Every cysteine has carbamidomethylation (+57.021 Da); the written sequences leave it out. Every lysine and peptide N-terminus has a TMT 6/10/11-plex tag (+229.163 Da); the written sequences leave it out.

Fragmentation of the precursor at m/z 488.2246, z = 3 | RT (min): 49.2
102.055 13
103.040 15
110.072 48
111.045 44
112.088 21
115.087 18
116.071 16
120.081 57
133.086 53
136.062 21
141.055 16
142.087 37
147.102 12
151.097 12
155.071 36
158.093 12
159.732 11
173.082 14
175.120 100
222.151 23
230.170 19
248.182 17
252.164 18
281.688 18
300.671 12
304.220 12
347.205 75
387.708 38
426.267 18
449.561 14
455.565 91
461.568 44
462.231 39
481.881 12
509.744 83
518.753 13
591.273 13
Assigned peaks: 102.055 -> imm E, 112.088 -> imm R-NH3, 120.081 -> imm F, 158.093 -> y1-NH3, 175.120 -> y1, 222.151 -> b2^2, 230.170 -> intact tag, 347.205 -> y3, 387.708 -> b5-H3PO4^2, 426.267 -> b2-NH3, 455.565 -> prec-H3PO4^3, 462.231 -> y4, 509.744 -> b7-H3PO4^2, 591.273 -> y5
Match: GRFS[+79.9663]DEDATR
ID confidence: confident
Modifications: phosphorylation on S4; Formula: C54[13C]4H93N17[15N]O24P; Precursor error: +4.6 ppm; Bonds covered: 5 of 9; Protein: non-specific serine/threonine protein kinase (Dclk1, H7BX36); Taxon: Mus musculus; Order not fixed by the main ion series: G1-R2, F3-D5, A8-T9

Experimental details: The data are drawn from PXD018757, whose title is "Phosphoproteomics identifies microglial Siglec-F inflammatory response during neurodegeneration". This sample is of Mus musculus origin. Conditions of this sample: method: TMT labelled, phosphopeptide enrichment, LC-MS/MS. The protein sample was treated with trypsin for digestion. Ions fragmented via HCD.